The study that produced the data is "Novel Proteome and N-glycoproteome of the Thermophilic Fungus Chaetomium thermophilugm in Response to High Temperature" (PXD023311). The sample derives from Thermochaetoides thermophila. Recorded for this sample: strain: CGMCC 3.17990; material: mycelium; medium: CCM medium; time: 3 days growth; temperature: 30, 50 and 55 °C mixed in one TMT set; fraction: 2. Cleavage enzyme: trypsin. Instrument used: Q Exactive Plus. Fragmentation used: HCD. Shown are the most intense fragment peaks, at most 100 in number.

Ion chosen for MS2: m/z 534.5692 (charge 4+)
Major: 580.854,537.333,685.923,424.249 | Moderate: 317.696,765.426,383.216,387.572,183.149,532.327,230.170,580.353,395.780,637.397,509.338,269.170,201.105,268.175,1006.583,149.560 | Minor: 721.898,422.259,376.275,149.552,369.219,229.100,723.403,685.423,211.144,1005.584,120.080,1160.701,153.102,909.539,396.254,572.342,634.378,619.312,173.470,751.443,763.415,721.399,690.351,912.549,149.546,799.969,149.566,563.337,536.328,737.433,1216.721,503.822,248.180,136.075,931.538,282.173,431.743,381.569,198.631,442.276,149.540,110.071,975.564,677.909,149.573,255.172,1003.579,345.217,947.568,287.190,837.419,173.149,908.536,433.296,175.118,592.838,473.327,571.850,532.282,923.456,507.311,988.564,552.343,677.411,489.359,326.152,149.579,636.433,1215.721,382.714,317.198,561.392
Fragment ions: y1 +K(+229.16) (376.275); y4^2 +TD(+57.02)K(+229.16) (503.822); y5^2 +G (532.327); y6 +P (1160.701); y6^2 (580.854); y6^3 (387.572); y7^2 +L (637.397); y8^2 +P (685.923); y9^2 +M (751.443); y10^2 +P (799.969); b1 +(+229.16)-G (287.190); b2 +H (424.249); b3 +I (537.333); b3^2 (269.170); b4^2 +P (317.696); b5 +M (765.426); b5^2 (383.216); b6^2 +P (431.743); b7 +L (975.564); y6-H2O^2 (571.850); y6-NH3^2 (572.342); y8-NH3^2 (677.411); a2 (396.254); a3 (509.338); a5 (737.433); a7 (947.568); int. IP-CO (183.149); int. PM-CO (201.105); int. IP (211.144); int. PM (229.100); int. PMP (326.152); H immonium (110.071); tag ion (230.170); y8-NH3^2+i (677.909)
Plausible peptides:
1) (+229.16)-GHIPMPLPGTD(+57.02)K(+229.16)K(+229.16): 0.70